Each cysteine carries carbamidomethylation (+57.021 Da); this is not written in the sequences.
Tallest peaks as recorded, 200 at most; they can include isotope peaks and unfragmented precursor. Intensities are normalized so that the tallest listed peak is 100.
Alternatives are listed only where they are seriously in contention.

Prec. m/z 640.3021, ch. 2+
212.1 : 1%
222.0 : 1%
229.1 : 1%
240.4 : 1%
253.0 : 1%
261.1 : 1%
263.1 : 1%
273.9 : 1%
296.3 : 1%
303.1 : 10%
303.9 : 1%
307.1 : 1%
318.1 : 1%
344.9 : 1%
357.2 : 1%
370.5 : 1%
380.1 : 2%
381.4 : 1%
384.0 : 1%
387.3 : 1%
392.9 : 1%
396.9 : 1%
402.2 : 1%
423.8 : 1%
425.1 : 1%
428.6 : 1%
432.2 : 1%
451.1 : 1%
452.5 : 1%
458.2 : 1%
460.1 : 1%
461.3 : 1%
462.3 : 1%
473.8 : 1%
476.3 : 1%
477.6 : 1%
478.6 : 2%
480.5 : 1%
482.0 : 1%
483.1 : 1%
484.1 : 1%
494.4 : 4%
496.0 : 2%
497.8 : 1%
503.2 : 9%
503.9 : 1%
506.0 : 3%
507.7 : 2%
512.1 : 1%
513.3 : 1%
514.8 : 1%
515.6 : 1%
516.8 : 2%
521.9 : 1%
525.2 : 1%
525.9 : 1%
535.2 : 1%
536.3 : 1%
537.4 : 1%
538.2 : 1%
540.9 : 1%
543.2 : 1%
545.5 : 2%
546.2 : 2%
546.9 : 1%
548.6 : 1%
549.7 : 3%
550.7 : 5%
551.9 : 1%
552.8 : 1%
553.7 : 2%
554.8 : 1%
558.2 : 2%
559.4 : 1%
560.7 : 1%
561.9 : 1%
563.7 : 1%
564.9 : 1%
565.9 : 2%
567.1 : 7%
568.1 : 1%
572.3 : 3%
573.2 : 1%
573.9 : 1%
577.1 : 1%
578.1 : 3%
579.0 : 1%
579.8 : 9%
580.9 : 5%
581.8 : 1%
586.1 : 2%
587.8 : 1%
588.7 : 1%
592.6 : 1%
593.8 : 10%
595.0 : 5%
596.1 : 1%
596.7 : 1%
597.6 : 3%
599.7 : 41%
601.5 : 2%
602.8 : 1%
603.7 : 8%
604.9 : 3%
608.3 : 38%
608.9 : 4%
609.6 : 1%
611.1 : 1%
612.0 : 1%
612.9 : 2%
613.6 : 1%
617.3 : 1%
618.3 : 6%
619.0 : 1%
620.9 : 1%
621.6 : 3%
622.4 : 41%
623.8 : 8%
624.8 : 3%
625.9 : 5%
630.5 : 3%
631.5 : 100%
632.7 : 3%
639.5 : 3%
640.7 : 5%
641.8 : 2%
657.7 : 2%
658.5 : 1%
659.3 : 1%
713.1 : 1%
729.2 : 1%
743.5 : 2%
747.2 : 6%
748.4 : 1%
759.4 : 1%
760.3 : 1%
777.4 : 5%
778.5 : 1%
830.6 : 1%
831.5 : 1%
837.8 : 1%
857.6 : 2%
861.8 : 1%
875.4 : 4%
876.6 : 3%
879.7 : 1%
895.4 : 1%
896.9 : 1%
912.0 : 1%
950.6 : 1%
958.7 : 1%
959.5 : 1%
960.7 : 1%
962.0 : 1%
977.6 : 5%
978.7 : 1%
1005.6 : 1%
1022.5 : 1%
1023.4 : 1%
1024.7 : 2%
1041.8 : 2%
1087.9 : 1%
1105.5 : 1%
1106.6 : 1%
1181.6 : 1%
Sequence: EQM[Oxidation]KEDAEKR
Confidence: 99%
Elemental formula: C50H86N16O21S
Calculated mass: 1278.5874 Da
Precursor mass error: +1.7 ppm
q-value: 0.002
From protein: Trigger factor (tig, A0A7V9Z441)
Order not shown by the fragments: E1-M3, A7-E8, K9-R10
Explained peaks:
303.1  y2
503.2  y4
618.3  y5
631.5  prec-H2O^2
747.2  y6
748.4  y6+i
777.4  b6
778.5  b6+i
875.4  y7

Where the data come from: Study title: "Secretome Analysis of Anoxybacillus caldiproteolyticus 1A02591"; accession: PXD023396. Organism: Thermaerobacillus caldiproteolyticus. Culture supernatant after 12 h at 55°C in casein medium; proteins precipitated with TCA/acetone, denatured in guanidine-HCl, reduced, alkylated, trypsin digested, ZipTip C18 desalted; LC-MS/MS on LTQ Orbitrap Elite. Peptides were generated by digestion with trypsin. Spectra were acquired by CID fragmentation; the instrument was LTQ Orbitrap Elite. MS2 resolution: low (0.5 m/z tolerance).